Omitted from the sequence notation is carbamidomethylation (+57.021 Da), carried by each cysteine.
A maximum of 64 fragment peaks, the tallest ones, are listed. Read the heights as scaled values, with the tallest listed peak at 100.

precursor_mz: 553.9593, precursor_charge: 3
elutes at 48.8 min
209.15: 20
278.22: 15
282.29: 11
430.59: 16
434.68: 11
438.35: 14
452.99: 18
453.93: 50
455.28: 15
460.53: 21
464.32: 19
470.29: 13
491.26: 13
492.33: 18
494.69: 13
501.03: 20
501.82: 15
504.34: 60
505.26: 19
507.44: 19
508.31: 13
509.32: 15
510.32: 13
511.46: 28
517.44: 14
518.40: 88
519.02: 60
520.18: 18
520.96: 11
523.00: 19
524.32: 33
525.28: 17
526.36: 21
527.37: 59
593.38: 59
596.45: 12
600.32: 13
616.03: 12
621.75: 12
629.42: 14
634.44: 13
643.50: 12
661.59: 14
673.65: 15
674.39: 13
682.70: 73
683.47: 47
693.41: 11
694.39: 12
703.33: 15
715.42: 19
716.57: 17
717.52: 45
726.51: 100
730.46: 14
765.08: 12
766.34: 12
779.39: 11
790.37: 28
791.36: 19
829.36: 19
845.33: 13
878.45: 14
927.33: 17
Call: AHSPALGVHSFSGVQR[Label:13C(6)15N(4)]
Certainty: confident, 99%
Chemical formula: C66[13C]6H112N20[15N]4O21; Calculated monoisotopic mass: 1658.8517 Da; Mass error: +2.7 ppm; Matched intensity: 19%; Cleavages seen: 5 of 15; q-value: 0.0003; Source protein: Anaphase-promoting complex subunit 1 (ANAPC1, Q9H1A4); Taxon: Homo sapiens; Measured neutral mass: 1658.856 Da
Marked peaks:
mz,ion
703.33,y6+
790.37,y7+
682.70,y13++
726.51,y14++
209.15,b2+
596.45,b12++
464.32,b5+ or y8++
634.44,b7+ or y12++

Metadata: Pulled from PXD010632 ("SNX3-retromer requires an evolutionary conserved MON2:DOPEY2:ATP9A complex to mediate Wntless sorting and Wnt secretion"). Sample source (organism): Homo sapiens. Sample conditions: strain: RPE-1; material: cell lysate; extract: GFP nanotrap immunoprecipitation; silac channels: GFP (light), GFP-SNX3 (medium), GFP-SNX12 (heavy). The protein sample was treated with trypsin for digestion. Spectra were recorded on LTQ Orbitrap Velos using CID fragmentation. Expect fragment mass errors of up to 0.5 m/z.